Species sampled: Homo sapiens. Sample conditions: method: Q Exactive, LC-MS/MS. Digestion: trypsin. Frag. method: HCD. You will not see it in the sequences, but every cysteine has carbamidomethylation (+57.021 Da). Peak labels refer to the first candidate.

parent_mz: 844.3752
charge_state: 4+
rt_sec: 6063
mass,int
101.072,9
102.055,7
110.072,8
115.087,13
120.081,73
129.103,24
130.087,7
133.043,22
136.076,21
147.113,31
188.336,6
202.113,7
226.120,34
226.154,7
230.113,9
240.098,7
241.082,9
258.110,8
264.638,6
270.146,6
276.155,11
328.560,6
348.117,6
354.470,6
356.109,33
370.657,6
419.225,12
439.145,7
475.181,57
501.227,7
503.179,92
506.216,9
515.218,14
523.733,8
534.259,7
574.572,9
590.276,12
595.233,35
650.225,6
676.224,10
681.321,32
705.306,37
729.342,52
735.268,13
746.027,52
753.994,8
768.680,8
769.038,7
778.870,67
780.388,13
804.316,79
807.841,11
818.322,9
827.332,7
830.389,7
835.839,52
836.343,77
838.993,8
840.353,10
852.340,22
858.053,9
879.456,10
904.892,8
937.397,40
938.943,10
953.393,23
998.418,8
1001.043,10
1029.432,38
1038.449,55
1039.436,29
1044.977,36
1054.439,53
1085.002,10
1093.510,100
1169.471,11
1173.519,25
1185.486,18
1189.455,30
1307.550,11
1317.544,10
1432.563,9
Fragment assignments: {"y1 +K": 147.11, "y4 +SQG": 419.23, "y6 +FD": 681.32, "y7 +V": 780.39, "y8 +V": 879.46, "y16²⁺": 938.94, "y18²⁺ +PD": 1044.98, "y19²⁺ +P": 1093.51, "y19³⁺": 729.34, "y20²⁺ +C": 1173.52, "b2 +KP": 226.15, "b7": 804.32, "b9 +PQ": 1029.43, "b9²⁺": 515.22, "b10 +C": 1189.46, "b10²⁺": 595.23, "y1-H2O": 129.10, "y1-NH3": 130.09, "y19-NH3²⁺": 1085.00, "b9-H2O²⁺": 506.22, "int(PCDTSD)": 676.22, "immonium Q": 101.07, "immonium F": 120.08, "immonium C(cam)": 133.04, "immonium Y": 136.08}
First choice: KPCDTSDPQCPPDGRYQYNTDVVFDSQGK - 90%
Elemental formula: C142H212N40O52S2
Monoisotopic mass: 3373.4616 Da
Mass error: +3.0 ppm
Source protein: Pantetheinase (VNN1, O95497)
Residues: 143-171
Organism: Homo sapiens
Probable second peptide in the scan: QEDFMTTMDANEEK (2+, m/z 844.84): b2 258.11, y2 276.16, y5 590.28, y6 705.31, y7 836.34, y8 937.40